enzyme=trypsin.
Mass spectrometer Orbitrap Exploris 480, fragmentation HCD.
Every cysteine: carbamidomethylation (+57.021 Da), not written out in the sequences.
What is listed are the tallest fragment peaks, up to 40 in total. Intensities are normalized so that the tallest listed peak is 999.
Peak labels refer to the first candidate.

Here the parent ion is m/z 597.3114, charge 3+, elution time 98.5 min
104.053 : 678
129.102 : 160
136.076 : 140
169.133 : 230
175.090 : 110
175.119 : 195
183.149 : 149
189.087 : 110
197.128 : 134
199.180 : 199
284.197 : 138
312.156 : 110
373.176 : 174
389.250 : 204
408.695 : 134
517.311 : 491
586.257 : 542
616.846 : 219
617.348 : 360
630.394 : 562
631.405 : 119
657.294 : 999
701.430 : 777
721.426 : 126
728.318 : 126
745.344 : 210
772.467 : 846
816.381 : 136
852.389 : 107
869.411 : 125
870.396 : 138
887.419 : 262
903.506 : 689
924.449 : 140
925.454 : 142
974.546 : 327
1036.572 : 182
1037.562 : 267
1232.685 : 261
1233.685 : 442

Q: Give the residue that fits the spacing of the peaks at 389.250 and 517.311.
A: A residue mass of 128.059, that of glutamine (Q), matches the observed gap of 128.061.

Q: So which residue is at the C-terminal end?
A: Arginine, symbol R.

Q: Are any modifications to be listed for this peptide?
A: No, none to report.

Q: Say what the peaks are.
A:
175.119	y1
389.250	y3
517.311	y4
630.394	y5
701.430	y6
772.467	y7
903.506	y8
974.546	y9
189.087	b2
745.344	b7
816.381	b8
887.419	b9
728.318	b7-NH3
869.411	b9-H2O
870.396	b9-NH3
104.053	Imm-M

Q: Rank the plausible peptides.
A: TSINTNNAAMAALQTLR (confidence 99%)
Probably co-isolated: NRAEDAPIGLIPVDSLYSPVKK [z=4] - b5 586.257, b6 657.294, y6 721.426, b9 924.449, y9 1036.572, y11 1232.685